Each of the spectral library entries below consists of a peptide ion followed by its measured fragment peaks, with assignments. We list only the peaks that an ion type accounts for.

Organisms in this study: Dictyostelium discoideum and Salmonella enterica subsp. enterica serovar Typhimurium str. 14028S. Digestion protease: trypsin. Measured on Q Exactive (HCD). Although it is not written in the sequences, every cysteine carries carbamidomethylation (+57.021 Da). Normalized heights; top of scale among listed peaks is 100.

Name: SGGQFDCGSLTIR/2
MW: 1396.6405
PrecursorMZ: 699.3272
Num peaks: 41
101.071 13 imm(Q)
115.050 4 GG internal
117.066 7 a2+
120.081 10 imm(F)
133.042 3 imm(C(cam))
145.060 30 b2+
158.091 3 y1-NH3+
173.128 10 SL-CO internal
175.118 28 y1+
184.071 3 b3-H2O+
186.087 41 GQ internal
201.123 11 SL internal
202.082 24 b3+
243.108 15 GGQ internal
288.202 12 y2+
302.145 7 a4+
312.129 7 b4-H2O+
313.113 6 b4-NH3+
330.139 36 b4+
389.250 26 y3+
449.211 5 a5+
459.197 4 b5-H2O+
460.183 6 b5-NH3+
477.207 8 b5+
502.333 13 y4+
534.760 3 y9++
589.366 14 y5+
589.783 15 y10-H2O++
592.234 3 b6+
618.788 5 y11-NH3++
646.386 53 y6+
690.324 4 parent-H2O++
690.816 3 parent-NH3++
788.406 3 y7-H2O+
806.416 82 y7+
903.433 4 y8-H2O+
904.415 3 y8-NH3+
921.443 100 y8+
1050.498 4 y9-H2O+
1068.510 92 y9+
1179.550 4 y10-NH3+
Conf.: firm, 99%

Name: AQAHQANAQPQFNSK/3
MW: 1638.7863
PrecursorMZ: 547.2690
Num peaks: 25
101.071 48 imm(Q)
110.071 15 imm(H)
129.102 33 y1-H2O+
130.086 14 y1-NH3+
147.113 29 y1+
183.076 9 b2-NH3+
200.102 23 b2+
234.144 6 y2+
337.159 4 QAH internal
348.187 5 y3+
352.659 7 b7-NH3++
360.686 35 y6++
361.174 22 b7++
388.172 4 b8-NH3++
396.691 26 b8++
408.198 7 b4+
495.253 21 y4+
536.260 5 b5+
606.293 5 y5-NH3+
607.293 17 b6+
623.308 4 y5+
704.314 9 b7-NH3+
720.366 100 y6+
792.371 20 b8+
831.390 5 y7-NH3+
Conf.: firm, 99%

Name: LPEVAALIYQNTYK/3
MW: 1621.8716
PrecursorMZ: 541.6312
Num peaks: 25
129.102 23 y1-H2O+
136.075 100 imm(Y)
147.112 11 y1+
216.096 7 NT internal
227.101 25 PE internal
256.166 6 AAL internal
292.128 9 YQ internal
310.175 5 y2+
326.169 30 PEV internal
340.185 9 b3+
397.205 11 PEVA internal
408.694 7 y6++
411.223 7 y3+
468.241 25 PEVAA internal
510.288 11 b5+
525.262 28 y4+
553.332 19 a6+
581.329 63 b6+
635.305 8 y5-H2O+
636.295 21 y5-NH3+
653.316 22 y5+
666.417 10 a7+
694.405 24 b7+
816.385 62 y6+
929.454 9 y7+
Conf.: firm, 99%

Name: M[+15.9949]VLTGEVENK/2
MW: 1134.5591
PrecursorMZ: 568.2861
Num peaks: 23
129.102 22 y1-H2O+
130.086 6 y1-NH3+
131.080 2 TG-CO internal
147.113 12 y1+
159.075 2 TG internal
183.112 6 b2-CH4SO+
201.122 8 EV-CO internal
215.137 4 LT internal
219.116 100 a2+
229.117 3 EV internal
244.128 8 y2-NH3+
247.110 37 b2+
261.155 24 y2+
296.196 9 b3-CH4SO+
360.194 23 b3+
372.184 6 y3-H2O+
390.197 10 y3+
401.198 2 LTGE internal
489.264 10 y4+
675.327 22 y6+
776.375 46 y7+
889.457 42 y8+
988.529 2 y9+
Conf.: firm, 99%

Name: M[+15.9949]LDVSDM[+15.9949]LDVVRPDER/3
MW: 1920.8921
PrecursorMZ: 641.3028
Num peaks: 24
175.119 23 y1+
197.128 9 b2-CH4SO+
233.131 77 a2+
261.125 27 b2+
302.135 3 DVS internal
304.160 100 y2+
312.154 11 b3-CH4SO+
376.152 24 b3+
435.740 21 y7++
447.228 8 a4+
475.221 3 b4+
516.236 4 y4+
591.316 14 y10-CH4SO++
619.966 3 parent-CH4SO+++
623.314 17 y10++
635.624 3 parent-NH3+++
648.830 7 y11-CH4SO++
680.825 8 y11++
692.342 33 y12-CH4SO++
724.344 34 y12++
741.877 22 y13-CH4SO++
773.878 18 y13++
799.392 36 y14-CH4SO++
831.387 33 y14++
Conf.: firm, 99%

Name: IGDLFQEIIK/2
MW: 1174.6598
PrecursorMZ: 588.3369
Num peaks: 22
101.071 9 imm(Q)
120.081 69 imm(F)
129.102 61 y1-H2O+
130.086 14 y1-NH3+
143.117 34 a2+
147.112 45 y1+
171.112 50 b2+
258.106 16 QE internal
260.195 13 y2+
261.157 9 LF internal
276.133 11 FQ internal
286.138 100 b3+
373.279 11 y3+
405.176 13 FQE internal
502.321 8 y4+
518.259 18 LFQE internal
630.373 18 y5+
777.443 42 y6+
803.391 8 b7+
890.521 41 y7+
1005.552 16 y8+
1062.581 96 y9+
Conf.: firm, 99%